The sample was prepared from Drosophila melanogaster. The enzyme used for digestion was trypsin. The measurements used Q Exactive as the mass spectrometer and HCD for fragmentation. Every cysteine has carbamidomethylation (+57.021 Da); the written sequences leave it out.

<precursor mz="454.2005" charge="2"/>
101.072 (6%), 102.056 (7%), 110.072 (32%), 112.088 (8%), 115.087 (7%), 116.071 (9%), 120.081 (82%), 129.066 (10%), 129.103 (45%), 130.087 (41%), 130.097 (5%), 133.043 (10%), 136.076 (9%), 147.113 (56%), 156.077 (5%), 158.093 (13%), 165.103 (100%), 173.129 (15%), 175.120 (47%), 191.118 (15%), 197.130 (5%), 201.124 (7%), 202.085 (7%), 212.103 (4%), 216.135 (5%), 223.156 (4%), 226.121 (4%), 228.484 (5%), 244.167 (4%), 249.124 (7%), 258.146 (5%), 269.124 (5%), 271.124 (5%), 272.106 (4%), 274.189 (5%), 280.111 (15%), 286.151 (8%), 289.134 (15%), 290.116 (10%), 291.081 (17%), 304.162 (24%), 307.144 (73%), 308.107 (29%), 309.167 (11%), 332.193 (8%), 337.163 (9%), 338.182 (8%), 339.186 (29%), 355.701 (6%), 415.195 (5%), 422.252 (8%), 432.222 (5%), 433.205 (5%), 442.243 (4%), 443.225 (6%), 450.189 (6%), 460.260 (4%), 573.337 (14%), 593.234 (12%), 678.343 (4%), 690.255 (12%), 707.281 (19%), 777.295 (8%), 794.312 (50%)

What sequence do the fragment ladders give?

Precursor: m/z 454.2005; charge: 2+; neutral mass: 906.386 Da.

y ladder, read from the C-terminal end, beginning with water plus a proton (19.018):
y1 175.120: +156.102 = R
y2 304.162: +129.042 = E
y3 433.205: +129.043 = E
y4 593.234: +160.029 = C(+57.02)
y5 707.281: +114.047 = N
y6 794.312: +87.031 = S
Whole peptide (MH+) minus the last y ion: 113.08 = L/I

The matched sequence, ISNCEER, has a theoretical mass of 906.387 Da. The masses do not tell L from I, so that choice is not read from the ladders.

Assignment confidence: secure
Peak assignments:
- 794.312: y6
- 175.120: y1
- 304.162: y2
- 707.281: y5
- 173.129: a2
- 158.093: y1-NH3
- 690.255: y5-NH3
- 593.234: y4
- 133.043: Imm-C(cam)
- 112.088: Imm-R-NH3
- 286.151: y2-H2O
- 201.124: b2
- 102.056: Imm-E
- 433.205: y3
- 415.195: y3-H2O